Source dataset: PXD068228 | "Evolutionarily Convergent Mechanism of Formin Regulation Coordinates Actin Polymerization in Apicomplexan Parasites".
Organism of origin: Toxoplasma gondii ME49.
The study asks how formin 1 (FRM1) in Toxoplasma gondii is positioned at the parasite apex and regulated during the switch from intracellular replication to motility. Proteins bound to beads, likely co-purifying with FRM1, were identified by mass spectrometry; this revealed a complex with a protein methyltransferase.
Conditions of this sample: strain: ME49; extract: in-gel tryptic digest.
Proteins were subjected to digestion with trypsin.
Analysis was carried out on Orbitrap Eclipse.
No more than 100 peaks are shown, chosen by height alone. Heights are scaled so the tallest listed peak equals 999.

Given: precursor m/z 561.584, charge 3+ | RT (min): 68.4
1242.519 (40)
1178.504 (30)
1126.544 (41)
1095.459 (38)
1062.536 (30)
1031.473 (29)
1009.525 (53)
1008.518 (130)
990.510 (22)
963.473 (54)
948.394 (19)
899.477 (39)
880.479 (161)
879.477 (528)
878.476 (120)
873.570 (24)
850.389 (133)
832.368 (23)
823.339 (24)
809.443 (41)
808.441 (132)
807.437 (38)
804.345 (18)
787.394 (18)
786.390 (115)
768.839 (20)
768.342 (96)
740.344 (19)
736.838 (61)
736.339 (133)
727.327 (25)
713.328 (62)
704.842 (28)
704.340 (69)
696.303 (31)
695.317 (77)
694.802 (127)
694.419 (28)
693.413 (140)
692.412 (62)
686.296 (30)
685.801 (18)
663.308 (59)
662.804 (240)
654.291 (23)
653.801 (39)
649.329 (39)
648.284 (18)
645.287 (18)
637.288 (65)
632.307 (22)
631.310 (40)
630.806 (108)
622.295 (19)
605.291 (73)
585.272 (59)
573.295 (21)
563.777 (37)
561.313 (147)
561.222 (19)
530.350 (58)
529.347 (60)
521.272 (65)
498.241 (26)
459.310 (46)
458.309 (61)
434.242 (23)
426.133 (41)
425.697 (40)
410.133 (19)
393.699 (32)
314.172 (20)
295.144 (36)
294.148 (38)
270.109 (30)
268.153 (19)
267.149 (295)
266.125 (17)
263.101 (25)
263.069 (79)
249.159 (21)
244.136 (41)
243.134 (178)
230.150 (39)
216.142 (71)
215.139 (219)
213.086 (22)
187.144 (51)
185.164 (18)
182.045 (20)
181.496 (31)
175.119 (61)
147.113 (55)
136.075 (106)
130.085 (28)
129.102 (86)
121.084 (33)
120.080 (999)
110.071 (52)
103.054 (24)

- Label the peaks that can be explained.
  147.113 = y1, 294.148 = y2, 498.241 = y4, 585.272 = y5, 713.328 = y6, 850.389 = y7, 425.697 = y7(2+), 963.473 = y8, 1126.544 = y9, 563.777 = y9(2+), 637.288 = y10(2+), 694.802 = y11(2+), 768.342 = y12(2+), 295.144 = b2, 1242.519 = b10, 129.102 = y1-18, 130.085 = y1-17, 230.150 = y2-64, 434.242 = y4-64, 521.272 = y5-64, 649.329 = y6-64, 695.317 = y6-18, 696.303 = y6-17, 786.390 = y7-64, 832.368 = y7-18, 393.699 = y7-64(2+), 899.477 = y8-64, 1062.536 = y9-64, 605.291 = y10-64(2+), 662.804 = y11-64(2+), 685.801 = y11-18(2+), 736.339 = y12-64(2+), 686.296 = b11-18(2+), 267.149 = a2, 426.133 = internal DM(+15.99)Y, 110.071 = immonium H, 120.080 = immonium F, 136.075 = immonium Y, 121.084 = immonium F 13C, 268.153 = a2 13C, 663.308 = y11-64(2+) 13C, 736.838 = y12-64(2+) 13C, 768.839 = y12(2+) 13C, 787.394 = y7-64 13C

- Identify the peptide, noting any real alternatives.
  FFDM(+15.99)YLHQSGFM(+15.99)K (99%)
Apparently also in the isolation window: LEADYAGLLR, charge 2, m/z 560.80; its peaks: 175.119 = y1, 243.134 = b2, 314.172 = b3, 458.309 = y4, 529.347 = y5, 692.412 = y6, 807.437 = y7, 878.476 = y8